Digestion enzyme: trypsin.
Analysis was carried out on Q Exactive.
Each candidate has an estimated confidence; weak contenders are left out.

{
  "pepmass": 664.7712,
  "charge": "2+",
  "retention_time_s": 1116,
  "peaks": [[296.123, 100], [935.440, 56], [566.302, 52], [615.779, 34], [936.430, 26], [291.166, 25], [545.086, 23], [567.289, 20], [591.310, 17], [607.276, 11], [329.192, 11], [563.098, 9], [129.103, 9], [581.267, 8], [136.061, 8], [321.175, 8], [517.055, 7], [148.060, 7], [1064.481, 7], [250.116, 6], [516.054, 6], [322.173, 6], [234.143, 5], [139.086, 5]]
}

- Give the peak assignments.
  234.143 [y2 +SK] | 291.166 [y3 +G] | 591.310 [y6 +GKD] | 935.440 [y9 +NTE] | 1064.481 [y10 +E] | 581.267 [y11(2+) +P] | 129.103 [y1-18] | 296.123 [b3-98] | 615.779 [p-98(2+)]

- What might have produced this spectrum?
  S(ph)PENTEGKDGSK, 99%

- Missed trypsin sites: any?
  1; cleavage was missed after K8.